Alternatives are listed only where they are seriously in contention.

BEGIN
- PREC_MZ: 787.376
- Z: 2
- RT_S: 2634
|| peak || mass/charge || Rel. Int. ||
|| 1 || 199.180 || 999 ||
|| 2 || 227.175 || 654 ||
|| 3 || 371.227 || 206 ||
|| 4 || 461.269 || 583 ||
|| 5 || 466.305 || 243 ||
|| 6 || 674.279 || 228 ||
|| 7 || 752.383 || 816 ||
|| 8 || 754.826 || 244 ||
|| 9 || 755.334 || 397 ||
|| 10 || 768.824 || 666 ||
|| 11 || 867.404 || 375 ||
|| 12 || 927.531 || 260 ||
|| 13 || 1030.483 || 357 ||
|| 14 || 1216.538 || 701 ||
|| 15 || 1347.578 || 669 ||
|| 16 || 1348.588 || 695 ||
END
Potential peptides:
- IIMGEYDGAHQSPR - 90%
Theoretical neutral mass: 1572.7355 Da | Explained intensity: 68% | Bonds covered: 5 of 13 | Source protein: Putative Cytochrome c (NITMOv2_0739, A0A0K2G8B3) | Position in protein: 223-236 | Order taken from the database: G4-E5, G8-R14
Peak labels: 199.180 (a2) | 227.175 (b2) | 674.279 (y12^2) | 752.383 (y7) | 867.404 (y8) | 1030.483 (y9) | 1216.538 (y11) | 1347.578 (y12) | 1348.588 (y12+i)

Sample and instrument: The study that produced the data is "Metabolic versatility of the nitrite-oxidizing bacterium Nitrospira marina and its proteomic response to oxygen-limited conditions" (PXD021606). The analysed material came from Nitrospira marina Nb-295. Filtered fixed cells lysed in SDS buffer; tube-gel trypsin digestion with reduction/alkylation; nanoLC C18 160 min gradient on Q Exactive Orbitrap, data-dependent top 15 MS/MS, m/z 380-1580. Experimental condition: strain: Nb-295; material: cells. Protein digestion was performed with trypsin. The spectra were recorded on Q Exactive.